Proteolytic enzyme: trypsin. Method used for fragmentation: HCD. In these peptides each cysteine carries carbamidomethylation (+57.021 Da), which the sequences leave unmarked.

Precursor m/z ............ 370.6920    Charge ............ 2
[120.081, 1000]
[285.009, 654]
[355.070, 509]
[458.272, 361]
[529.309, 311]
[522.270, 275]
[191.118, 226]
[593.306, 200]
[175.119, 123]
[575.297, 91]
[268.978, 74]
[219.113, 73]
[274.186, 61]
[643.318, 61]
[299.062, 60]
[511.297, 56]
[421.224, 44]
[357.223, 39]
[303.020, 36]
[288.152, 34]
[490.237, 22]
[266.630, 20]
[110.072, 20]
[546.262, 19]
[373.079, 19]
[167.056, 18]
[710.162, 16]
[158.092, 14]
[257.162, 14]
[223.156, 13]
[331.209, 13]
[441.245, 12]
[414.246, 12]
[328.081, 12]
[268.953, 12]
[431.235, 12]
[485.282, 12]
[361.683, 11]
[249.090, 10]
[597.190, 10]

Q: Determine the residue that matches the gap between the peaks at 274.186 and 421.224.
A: The gap equals 147.038 and corresponds to methionine (M) with oxidation, which has a residue mass of 147.035.

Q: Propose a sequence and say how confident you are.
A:
1. FATM[Oxidation]VR [99%]

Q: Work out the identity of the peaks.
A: imm(F) = 120.08, y4-CH4SO = 458.27, y5-CH4SO = 529.31, y4 = 522.27, a2 = 191.12, y5 = 593.31, y1 = 175.12, y5-H2O = 575.30, b2 = 219.11, y2 = 274.19, y3 = 421.22, y3-CH4SO = 357.22, y5-H2O++ = 288.15, y1-NH3 = 158.09, y2-NH3 = 257.16, p-H2O++ = 361.68, int TM[Oxidation] = 249.09

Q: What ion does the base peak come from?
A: The ion observed at m/z 120.081 is imm(F). It represents the immonium ion of phenylalanine.

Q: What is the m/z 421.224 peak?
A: The annotation at m/z 421.224 is y3, which stands for the last 3 residues (MVR), charge 1+.